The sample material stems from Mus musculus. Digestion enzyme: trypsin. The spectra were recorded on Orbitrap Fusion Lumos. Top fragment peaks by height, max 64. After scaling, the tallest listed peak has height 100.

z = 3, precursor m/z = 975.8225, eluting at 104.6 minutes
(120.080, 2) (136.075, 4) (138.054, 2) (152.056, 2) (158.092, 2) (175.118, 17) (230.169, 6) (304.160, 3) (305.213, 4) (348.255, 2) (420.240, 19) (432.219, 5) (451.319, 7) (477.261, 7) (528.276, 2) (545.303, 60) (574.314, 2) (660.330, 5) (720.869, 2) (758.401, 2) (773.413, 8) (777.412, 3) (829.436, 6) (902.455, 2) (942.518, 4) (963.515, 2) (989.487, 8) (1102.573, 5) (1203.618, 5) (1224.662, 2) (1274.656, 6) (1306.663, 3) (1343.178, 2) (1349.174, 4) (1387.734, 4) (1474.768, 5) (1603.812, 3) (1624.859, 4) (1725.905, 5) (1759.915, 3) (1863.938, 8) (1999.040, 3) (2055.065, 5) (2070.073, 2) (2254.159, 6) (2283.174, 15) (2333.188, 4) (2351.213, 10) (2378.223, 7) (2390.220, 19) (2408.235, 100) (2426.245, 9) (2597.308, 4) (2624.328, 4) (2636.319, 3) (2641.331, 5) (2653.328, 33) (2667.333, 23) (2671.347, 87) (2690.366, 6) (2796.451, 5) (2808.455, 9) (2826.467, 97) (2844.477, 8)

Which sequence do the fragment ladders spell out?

Precursor record: m/z 975.8225 | charge 3+ | neutral mass 2924.446 Da.

y ions, from the C-terminus, starting at water plus a proton (19.018):
y1 175.118: +156.100 = R
y2 304.160: +129.042 = E
y? 432.219: +128.059 = possibly Q, or A + G
y? 545.303: +113.084 = L/I
y? 660.330: +115.027 = D
y? 773.413: +113.083 = L/I
y? 902.455: +129.042 = E
y? 989.487: +87.032 = S
y? 1102.573: +113.086 = L/I
y? 1203.618: +101.045 = T
y? 1274.656: +71.038 = A
y? 1387.734: +113.078 = L/I
y? 1474.768: +87.034 = S
y? 1603.812: +129.044 = E
y? 1759.915: +156.103 = R
Remaining mass between the last y ion and MH+: 1165.54 = a stretch of undetermined residues

With a proton (1.007) as the starting point, the b ladder from the N-terminus reads:
b1 420.240: +419.233 = D with the terminal +304.21
b2 477.261: +57.021 = G
b3 574.314: +97.053 = P
b5 758.401: +184.087 = possibly P + S
b6 829.436: +71.035 = A
b7 942.518: +113.082 = L/I

Given the precursor mass, the b ion at 942.518 and the y ion at 1759.915 break bonds that are 224.03 apart: a stretch of undetermined residues

Combined: [+304.2071]-DGP<gap 184.087>AL<gap 224.03>RESLATLSELDL<gap 128.059>ER. These steps give only the mass of each gap. I and L are not distinguished.

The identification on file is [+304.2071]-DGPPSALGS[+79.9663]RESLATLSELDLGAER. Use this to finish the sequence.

Gap 184.087 -> PS (184.085)
Gap 224.03 -> GS[+79.9663] (224.020)
Gap 128.059 -> GA (128.059)
The peptide's calculated mass is 2924.445 Da.

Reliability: 99%
Assigned peaks: 175.118 y1; 304.160 y2; 432.219 y4; 545.303 y5; 660.330 y6; 773.413 y7; 902.455 y8; 989.487 y9; 1102.573 y10; 1203.618 y11; 1274.656 y12; 1387.734 y13; 1474.768 y14; 1603.812 y15; 1759.915 y16; 420.240 b1; 477.261 b2; 574.314 b3; 758.401 b5; 829.436 b6; 942.518 b7; 158.092 y1-NH3; 528.276 y5-NH3; 1999.040 y19-H3PO4; 2070.073 y20-H3PO4; 2254.159 y22-H3PO4; 2351.213 y23-H3PO4; 2408.235 y24-H3PO4; 1224.662 b10-H3PO4; 720.869 b12-H3PO4++; 777.412 b13-H3PO4++; 1624.859 b14-H3PO4; 1725.905 b15-H3PO4; 963.515 b17-H3PO4++; 2055.065 b18-H3PO4; 2283.174 b20-H3PO4; 305.213 intact tag